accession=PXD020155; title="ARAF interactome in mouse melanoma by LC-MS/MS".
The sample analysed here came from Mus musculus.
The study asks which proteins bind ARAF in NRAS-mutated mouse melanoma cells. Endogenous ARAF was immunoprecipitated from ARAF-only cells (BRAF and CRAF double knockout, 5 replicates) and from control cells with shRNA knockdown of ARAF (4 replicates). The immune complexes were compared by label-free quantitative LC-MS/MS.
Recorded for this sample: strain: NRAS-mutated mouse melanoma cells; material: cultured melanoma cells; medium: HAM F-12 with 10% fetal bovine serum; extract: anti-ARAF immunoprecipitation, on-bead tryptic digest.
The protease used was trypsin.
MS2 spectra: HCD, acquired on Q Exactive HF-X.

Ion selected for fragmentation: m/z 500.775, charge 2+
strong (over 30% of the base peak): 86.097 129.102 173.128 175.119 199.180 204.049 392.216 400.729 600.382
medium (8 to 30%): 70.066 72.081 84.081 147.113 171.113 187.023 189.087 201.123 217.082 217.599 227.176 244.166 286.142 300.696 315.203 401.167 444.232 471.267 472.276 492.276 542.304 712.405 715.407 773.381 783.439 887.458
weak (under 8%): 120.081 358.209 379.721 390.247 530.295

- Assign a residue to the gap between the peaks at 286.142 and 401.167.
  Measured gap 115.025 versus residue mass 115.027: a match to aspartate (D).

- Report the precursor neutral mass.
  Neutral mass = 2 × (m/z − 1.00728) = 999.535 Da.

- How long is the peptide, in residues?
  Length: 9 residues.

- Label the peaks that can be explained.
  147.113 is y1, 390.247 is y3, 600.382 is y5, 300.696 is y5^2+, 715.407 is y6, 358.209 is y6^2+, 887.458 is y8, 444.232 is y8^2+, 171.113 is b2, 286.142 is b3, 401.167 is b4, 129.102 is y1-H2O, 70.066 is Imm-P, 84.081 is Imm-K-NH3, 86.097 is Imm-L/I

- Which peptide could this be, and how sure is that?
  LGDDPLSRK [near certain]